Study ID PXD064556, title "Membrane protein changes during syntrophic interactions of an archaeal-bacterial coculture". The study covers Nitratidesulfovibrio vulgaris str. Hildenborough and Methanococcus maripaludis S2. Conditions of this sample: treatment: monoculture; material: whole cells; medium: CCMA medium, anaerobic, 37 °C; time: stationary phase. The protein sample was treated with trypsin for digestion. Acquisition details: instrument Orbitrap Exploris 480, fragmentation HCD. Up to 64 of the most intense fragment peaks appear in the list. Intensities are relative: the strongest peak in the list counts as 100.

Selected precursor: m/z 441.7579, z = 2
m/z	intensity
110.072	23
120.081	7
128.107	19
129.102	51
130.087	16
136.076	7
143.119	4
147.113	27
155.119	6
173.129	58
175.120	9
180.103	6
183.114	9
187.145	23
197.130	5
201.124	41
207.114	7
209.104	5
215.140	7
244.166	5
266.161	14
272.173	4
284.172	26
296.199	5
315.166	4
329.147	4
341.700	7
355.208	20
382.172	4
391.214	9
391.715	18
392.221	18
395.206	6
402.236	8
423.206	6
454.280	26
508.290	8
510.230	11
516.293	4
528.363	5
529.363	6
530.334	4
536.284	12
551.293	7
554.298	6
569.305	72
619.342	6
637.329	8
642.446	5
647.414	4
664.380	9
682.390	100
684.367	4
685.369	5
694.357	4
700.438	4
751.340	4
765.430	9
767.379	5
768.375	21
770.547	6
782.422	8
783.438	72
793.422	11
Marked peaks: 147.113 y1, 284.172 y2, 355.208 y3, 454.280 y4, 569.305 y5, 682.390 y6, 341.700 y6²⁺, 783.438 y7, 392.221 y7²⁺, 201.124 b2, 129.102 y1-H2O, 130.087 y1-NH3, 266.161 y2-H2O, 551.293 y5-H2O, 664.380 y6-H2O, 765.430 y7-H2O, 183.114 b2-H2O, 296.199 b3-H2O, 173.129 a2, 187.145 int(TI-CO), 197.130 int(TI-H2O), 209.104 int(AH), 215.140 int(TI), 110.072 imm(H)
Best candidate: VTIDVAHK, firm
Theoretical neutral mass: 881.4971 Da; Mass error: +4.7 ppm; Explained intensity: 69%; Backbone bonds with an ion: 7 of 7; From protein: Elongation factor 1-alpha (tuf, Q6LXI1); Organism: Methanococcus maripaludis; Precursor neutral mass: 881.501 Da; Termini: one end was not made by the enzyme